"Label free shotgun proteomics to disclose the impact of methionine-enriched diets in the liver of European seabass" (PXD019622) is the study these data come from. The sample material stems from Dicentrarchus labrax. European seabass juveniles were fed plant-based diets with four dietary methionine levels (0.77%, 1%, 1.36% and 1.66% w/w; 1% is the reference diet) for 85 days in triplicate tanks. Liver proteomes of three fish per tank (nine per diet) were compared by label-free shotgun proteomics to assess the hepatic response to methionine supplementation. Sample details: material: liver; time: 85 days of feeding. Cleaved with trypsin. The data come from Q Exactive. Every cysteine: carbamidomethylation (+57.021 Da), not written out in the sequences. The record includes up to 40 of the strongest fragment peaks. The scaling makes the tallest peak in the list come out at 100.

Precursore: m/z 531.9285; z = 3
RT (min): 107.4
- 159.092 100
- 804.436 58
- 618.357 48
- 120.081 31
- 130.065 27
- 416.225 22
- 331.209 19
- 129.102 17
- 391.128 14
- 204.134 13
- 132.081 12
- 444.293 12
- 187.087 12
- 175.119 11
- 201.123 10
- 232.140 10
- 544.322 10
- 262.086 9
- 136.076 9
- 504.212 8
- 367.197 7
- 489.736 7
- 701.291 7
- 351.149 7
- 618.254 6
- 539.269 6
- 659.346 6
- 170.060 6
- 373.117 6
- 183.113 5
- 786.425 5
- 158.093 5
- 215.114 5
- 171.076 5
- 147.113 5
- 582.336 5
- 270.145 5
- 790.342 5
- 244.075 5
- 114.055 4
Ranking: {"CTELNTAWSSLVGR": "confident, 99%"}
Mods: only the fixed ones
Formula: C67H108N20O23S
Theoretical neutral mass: 1592.7617 Da
Error: +1.2 ppm
Share of listed intensity explained: 61%
Bond coverage: 10 of 13
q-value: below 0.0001
Protein match: Spectrin alpha chain, non-erythrocytic 1 (sptan1, A0A8C4ER16)
Observed mass: 1592.764 Da
Peak assignments: y1 = 175.12 | y2 = 232.14 | y3 = 331.21 | y4 = 444.29 | y6 = 618.36 | y7 = 804.44 | b2 = 262.09 | b3 = 391.13 | b4 = 504.21 | b5 = 618.25 | b7 = 790.34 | y1-NH3 = 158.09 | y2-NH3 = 215.11 | y7-H2O = 786.43 | b2-H2O = 244.08 | b3-H2O = 373.12 | b6-H2O = 701.29 | SL-H2O internal = 183.11 | SL internal = 201.12 | imm. W = 159.09